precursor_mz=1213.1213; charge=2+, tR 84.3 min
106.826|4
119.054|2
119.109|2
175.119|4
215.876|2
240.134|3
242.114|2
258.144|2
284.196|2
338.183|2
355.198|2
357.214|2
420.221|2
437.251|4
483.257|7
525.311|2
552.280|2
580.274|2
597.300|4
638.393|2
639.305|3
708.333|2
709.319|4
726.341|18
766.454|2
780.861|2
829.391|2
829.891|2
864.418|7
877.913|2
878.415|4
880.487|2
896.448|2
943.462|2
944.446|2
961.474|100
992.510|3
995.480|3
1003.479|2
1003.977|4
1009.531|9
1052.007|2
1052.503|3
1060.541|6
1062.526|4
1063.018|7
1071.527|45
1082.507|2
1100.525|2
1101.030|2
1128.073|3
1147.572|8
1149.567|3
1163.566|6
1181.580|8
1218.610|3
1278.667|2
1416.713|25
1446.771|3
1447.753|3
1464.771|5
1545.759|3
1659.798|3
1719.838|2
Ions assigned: y1 +R = 175.119; y2 +Y = 338.183; y3 +V = 437.251; y4 +D = 552.280; y5 +S = 639.305; y7 +PQ = 864.418; y8 +P = 961.474; y9 +V = 1060.541; y10 +S = 1147.572; y11 +A = 1218.610; y13 +PT = 1416.713; y14 +E = 1545.759; y15 +N = 1659.798; y20^2 = 1071.527; y21^2 +I = 1128.073; b3 +GLI = 284.196; b7 = 638.393; b8 +Q = 766.454; b9 +N = 880.487; b10 +E = 1009.531; b13 +PTA = 1278.667; b15 +SV = 1464.771; y3-17 = 420.221; y8-18 = 943.462; y8-17 = 944.446; y20-18^2 = 1062.526; y20-17^2 = 1063.018; b10-17 = 992.510; b15-18 = 1446.771; b15-17 = 1447.753; internal-GSL-18 = 240.134; internal-PGS = 242.114; internal-GSL = 258.144; internal-IPGS = 355.198; internal-PGSLQ = 483.257; internal-PGSLQN = 597.300
Best match: GLIPGSLQNEPTASVPPQSDVYR
Confidence: confident
PTMs: none | Elemental formula: C106H169N29O36 | Theoretical neutral mass: 2424.2285 Da | Precursor mass error: -0.2 ppm | Explained intensity: 76% | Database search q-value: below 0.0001 | Protein's organism: Mus musculus | Precursor neutral mass: 2424.228 Da | Residues the ladder does not order: G1-L2, P4-L7, P11-T12, P17-Q18

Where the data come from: The sample was sourced from Mus musculus. The sample: genotype: wild type; health: healthy. Protein digestion was performed with trypsin. MS2 spectra: HCD, acquired on Q Exactive HF-X.